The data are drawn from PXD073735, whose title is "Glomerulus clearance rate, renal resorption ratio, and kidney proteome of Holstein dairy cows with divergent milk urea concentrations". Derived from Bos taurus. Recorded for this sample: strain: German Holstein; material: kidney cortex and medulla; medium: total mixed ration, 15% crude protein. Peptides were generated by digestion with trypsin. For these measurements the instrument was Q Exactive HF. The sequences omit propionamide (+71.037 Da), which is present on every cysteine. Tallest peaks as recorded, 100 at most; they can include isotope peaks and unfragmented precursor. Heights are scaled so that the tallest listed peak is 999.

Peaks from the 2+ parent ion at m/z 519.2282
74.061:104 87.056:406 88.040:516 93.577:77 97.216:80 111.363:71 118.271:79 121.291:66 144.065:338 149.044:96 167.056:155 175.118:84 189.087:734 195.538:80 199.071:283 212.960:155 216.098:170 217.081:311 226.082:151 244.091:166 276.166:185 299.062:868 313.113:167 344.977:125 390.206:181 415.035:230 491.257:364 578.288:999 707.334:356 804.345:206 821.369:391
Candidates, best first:
* DTNESTNTR [firm]
Elemental formula: C38H64N14O20
Precursor error: -0.3 ppm
Share of listed intensity explained: 70%
Bonds covered: 7 of 8
Protein match: Transmembrane emp24 domain-containing protein 10 (TMED10, Q5E971)
Location: 177-185
Protein's organism: Bos taurus
Neutral mass: 1036.442 Da
Peaks accounted for: 175.118: y1+, 276.166: y2+, 390.206: y3+, 491.257: y4+, 578.288: y5+, 707.334: y6+, 821.369: y7+, 217.081: b2+, 804.345: y7-NH3+, 199.071: b2-H2O+, 313.113: b3-H2O+, 88.040: a1+, 189.087: a2+, 216.098: internal TN, 226.082: internal NE-H2O, 244.091: internal NE, 74.061: T immonium, 87.056: N immonium